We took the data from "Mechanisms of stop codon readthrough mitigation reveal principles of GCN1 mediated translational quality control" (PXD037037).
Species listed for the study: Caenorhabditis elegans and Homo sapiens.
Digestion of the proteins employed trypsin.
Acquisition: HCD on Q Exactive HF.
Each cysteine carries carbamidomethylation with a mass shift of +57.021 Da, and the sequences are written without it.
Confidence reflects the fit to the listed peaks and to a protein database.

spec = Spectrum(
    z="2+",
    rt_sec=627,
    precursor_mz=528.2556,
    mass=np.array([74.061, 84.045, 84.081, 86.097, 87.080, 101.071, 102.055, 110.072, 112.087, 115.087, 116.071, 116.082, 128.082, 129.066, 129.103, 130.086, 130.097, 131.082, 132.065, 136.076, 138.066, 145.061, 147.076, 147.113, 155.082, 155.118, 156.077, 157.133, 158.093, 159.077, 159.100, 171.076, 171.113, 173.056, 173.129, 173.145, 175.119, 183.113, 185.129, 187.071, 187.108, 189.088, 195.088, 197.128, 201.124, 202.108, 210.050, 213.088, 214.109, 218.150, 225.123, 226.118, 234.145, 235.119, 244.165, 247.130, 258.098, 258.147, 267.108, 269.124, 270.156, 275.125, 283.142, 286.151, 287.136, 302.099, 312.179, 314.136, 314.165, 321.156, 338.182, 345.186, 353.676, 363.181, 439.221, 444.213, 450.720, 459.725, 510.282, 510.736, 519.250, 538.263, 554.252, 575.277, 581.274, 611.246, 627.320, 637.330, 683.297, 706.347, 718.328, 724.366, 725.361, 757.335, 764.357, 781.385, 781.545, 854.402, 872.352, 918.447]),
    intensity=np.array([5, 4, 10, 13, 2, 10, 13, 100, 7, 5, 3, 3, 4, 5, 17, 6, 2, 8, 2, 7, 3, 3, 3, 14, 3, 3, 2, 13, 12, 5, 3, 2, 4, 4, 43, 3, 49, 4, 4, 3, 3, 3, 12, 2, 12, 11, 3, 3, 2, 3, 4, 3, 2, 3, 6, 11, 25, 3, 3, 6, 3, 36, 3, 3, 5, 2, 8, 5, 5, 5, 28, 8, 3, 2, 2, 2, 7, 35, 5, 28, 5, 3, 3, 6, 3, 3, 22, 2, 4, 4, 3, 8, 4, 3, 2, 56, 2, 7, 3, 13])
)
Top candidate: HHGSVAEYR
Estimated confidence: very strong, 99%
Theoretical neutral mass: 1054.4944 Da | Precursor mass error: +2.1 ppm | Bonds covered: 7 of 8 | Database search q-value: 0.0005 | Source protein: GMP reductase (gmpr-1, O16294) | Taxon: Caenorhabditis elegans | Precursor neutral mass: 1054.497 Da
Annotated peaks:
175.119 y1
338.182 y2
538.263 y4
637.330 y5
724.366 y6
781.385 y7
918.447 y8
459.725 y8 2+
275.125 b2
718.328 b7
158.093 y1-NH3
321.156 y2-NH3
706.347 y6-H2O
764.357 y7-NH3
450.720 y8-H2O 2+
314.136 b3-H2O
247.130 a2
519.250 p-H2O 2+
145.061 internal GS
171.113 internal VA
187.108 internal SV
195.088 internal HG
258.147 internal SVA
84.045 imm E-H2O
102.055 imm E
110.072 imm H
112.087 imm R-NH3
136.076 imm Y